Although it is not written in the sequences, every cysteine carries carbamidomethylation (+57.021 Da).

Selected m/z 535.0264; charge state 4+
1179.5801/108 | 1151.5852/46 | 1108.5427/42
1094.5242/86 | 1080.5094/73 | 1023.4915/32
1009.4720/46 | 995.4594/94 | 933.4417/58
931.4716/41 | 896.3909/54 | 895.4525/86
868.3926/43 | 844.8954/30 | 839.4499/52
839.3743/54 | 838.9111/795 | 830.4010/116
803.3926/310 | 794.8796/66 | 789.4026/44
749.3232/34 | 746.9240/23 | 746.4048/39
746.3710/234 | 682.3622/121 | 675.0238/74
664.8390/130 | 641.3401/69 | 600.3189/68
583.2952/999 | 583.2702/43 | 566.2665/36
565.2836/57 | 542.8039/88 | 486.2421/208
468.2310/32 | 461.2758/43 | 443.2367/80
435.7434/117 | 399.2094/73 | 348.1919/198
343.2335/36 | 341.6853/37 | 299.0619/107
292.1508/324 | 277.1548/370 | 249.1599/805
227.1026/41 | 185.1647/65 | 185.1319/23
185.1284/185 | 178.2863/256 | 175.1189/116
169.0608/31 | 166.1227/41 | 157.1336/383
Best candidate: YLAIANYEDRFVVPSSHR
Confidence in the match: 0.99
Modifications: none | Molecular formula: C97H145N27O28 | Monoisotopic mass: 2136.0752 Da | Explained intensity: 75% | Cleavages seen: 13 of 17 | Taxon: Escherichia coli | Precursor neutral mass: 2136.076 Da
Peaks accounted for:
1179.5801/108 <unassigned> | 1151.5852/46 <unassigned> | 1108.5427/42 <unassigned>
1094.5242/86 <unassigned> | 1080.5094/73 <unassigned> | 1023.4915/32 <unassigned>
1009.4720/46 <unassigned> | 995.4594/94 <unassigned> | 933.4417/58 <unassigned>
931.4716/41 <unassigned> | 896.3909/54 <unassigned> | 895.4525/86 <y_15++>
868.3926/43 <unassigned> | 844.8954/30 <unassigned> | 839.4499/52 <unassigned>
839.3743/54 <unassigned> | 838.9111/795 <y_14++> | 830.4010/116 <y_14-NH3++>
803.3926/310 <y_13++> | 794.8796/66 <y_13-NH3++> | 789.4026/44 <unassigned>
749.3232/34 <unassigned> | 746.9240/23 <unassigned> | 746.4048/39 <unassigned>
746.3710/234 <y_12++> | 682.3622/121 <y_6+> | 675.0238/74 <unassigned>
664.8390/130 <y_11++> | 641.3401/69 <unassigned> | 600.3189/68 <y_10++>
583.2952/999 <y_5+> | 583.2702/43 <unassigned> | 566.2665/36 <y_5-NH3+>
565.2836/57 <y_5-H2O+> | 542.8039/88 <y_9++> | 486.2421/208 <y_4+>
468.2310/32 <y_4-H2O+> | 461.2758/43 <b_4+> | 443.2367/80 <unassigned>
435.7434/117 <unassigned> | 399.2094/73 <y_3+> | 348.1919/198 <b_3+>
343.2335/36 <unassigned> | 341.6853/37 <y_6++> | 299.0619/107 <unassigned>
292.1508/324 <y_5++> | 277.1548/370 <b_2+> | 249.1599/805 <a_2+>
227.1026/41 <unassigned> | 185.1647/65 <unassigned> | 185.1319/23 <unassigned>
185.1284/185 <int(LA)> | 178.2863/256 <unassigned> | 175.1189/116 <y_1+>
169.0608/31 <unassigned> | 166.1227/41 <unassigned> | 157.1336/383 <int(LA-CO)>

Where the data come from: The sample derives from Escherichia coli. The sample: run type: fraction series; strain: K12; material: affinity pull-down eluate from cell lysate; genotype: SPA-tagged yacL; treatment: anti-FLAG pull-down, bait YacL; extract: sulfo-SDA crosslinked tryptic peptides, peptide size exclusion fraction; fraction: SEC fraction 08. The enzyme used for digestion was trypsin. MS instrument: Orbitrap Fusion Lumos.